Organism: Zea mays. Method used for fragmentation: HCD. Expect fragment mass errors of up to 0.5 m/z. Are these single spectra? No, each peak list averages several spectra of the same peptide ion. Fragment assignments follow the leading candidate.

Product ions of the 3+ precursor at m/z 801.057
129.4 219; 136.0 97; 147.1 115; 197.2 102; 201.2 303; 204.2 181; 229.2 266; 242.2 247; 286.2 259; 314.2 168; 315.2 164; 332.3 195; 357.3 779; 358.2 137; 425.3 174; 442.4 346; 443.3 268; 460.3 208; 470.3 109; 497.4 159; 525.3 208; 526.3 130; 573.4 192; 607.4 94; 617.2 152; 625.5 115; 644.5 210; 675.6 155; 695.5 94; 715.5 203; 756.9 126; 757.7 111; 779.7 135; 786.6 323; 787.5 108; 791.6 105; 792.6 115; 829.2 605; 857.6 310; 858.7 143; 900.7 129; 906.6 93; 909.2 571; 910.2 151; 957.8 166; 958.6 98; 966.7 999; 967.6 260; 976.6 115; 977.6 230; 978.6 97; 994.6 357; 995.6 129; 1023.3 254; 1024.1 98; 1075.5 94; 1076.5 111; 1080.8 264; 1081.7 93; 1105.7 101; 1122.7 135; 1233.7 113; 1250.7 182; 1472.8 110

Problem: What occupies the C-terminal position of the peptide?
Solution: Lysine (K)

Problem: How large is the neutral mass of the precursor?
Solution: 2400.149 Da, where the mass equals 3 times (m/z − 1.00728).

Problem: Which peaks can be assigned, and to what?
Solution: 136.0 immonium Y, 147.1 y1, 204.2 y2, 242.2 b3, 314.2 y3-H2O, 332.3 y3, 357.3 b4, 358.2 b4 iso1, 442.4 y4-H2O, 460.3 y4, 470.3 b5, 573.4 y5, 644.5 y6, 675.6 y13++, 695.5 b13-H2O++, 715.5 y7, 756.9 y14++, 786.6 y8, 787.5 y8 iso1, 791.6 y15-H2O++, 829.2 y16++, 857.6 y9, 858.7 y9 iso1, 909.2 y17++, 966.7 y18++, 976.6 y10-H2O, 977.6 y10-NH3, 978.6 y10-NH3 iso1, 994.6 y10, 995.6 y10 iso1, 1023.3 y19++, 1080.8 y20++, 1122.7 y11, 1233.7 y12-NH3, 1250.7 y12

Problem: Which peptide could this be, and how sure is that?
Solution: AGLDIDC[Carbamidomethyl]GSYVQQHAAAAIQQGK
Assignment confidence: 99%

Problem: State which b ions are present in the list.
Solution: b3, b4 and b5.

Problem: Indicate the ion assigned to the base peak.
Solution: The ion y18++ accounts for m/z 966.7: the last 18 residues (DCGSYVQQHAAAAIQQGK), charge 2+.

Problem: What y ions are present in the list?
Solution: y1, y2, y3, y4, y5, y6, y7, y8, y9, y10, y11, y12, y13, y14, y16, y17, y18, y19 and y20.